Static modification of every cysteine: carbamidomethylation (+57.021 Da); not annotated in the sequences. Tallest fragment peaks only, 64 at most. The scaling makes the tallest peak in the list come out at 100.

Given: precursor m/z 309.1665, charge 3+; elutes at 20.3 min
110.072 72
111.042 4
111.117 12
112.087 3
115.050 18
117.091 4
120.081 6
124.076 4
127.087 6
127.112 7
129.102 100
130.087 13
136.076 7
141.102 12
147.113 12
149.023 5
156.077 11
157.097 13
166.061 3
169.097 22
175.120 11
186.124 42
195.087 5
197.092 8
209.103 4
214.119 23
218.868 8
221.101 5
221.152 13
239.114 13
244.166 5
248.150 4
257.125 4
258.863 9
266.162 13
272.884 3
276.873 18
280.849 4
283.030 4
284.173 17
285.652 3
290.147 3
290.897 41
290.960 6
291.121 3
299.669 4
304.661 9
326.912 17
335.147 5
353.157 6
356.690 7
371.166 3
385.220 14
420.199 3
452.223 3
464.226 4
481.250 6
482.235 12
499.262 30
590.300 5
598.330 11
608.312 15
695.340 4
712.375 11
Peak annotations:
y(1) +K: 147.113
y(2) +H: 284.173
y(3) +T: 385.220
y(4) +N: 499.262
y(5) +V: 598.330
y(5)++: 299.669
y(6) +N: 712.375
y(6)++: 356.690
b(2) +GG: 115.050
b(3) +V: 214.119
y(1)-H2O: 129.102
y(1)-NH3: 130.087
y(2)-H2O: 266.162
y(4)-H2O: 481.250
y(4)-NH3: 482.235
y(6)-NH3: 695.340
a(3): 186.124
NTH-H2O internal: 335.147
NTH internal: 353.157
VNTH internal: 452.223
Imm-H: 110.072
Shortlist:
1. GGVNVNTHK [0.99]
Modified residues: none
Molecular formula: C38H64N14O13
Precursor neutral mass: 924.478 Da
Residues the ladder does not order: none

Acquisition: This sample is of Arabidopsis thaliana origin. Bead-bound IP proteins denatured in GdmCl, filter-aided (10 kDa) trypsin digestion, C18 StageTip desalting; nano-LC C18 90 min gradient on Q Exactive Plus, top-20 DDA HCD. The protease here was trypsin. Mass spectrometer Q Exactive Plus, fragmentation HCD.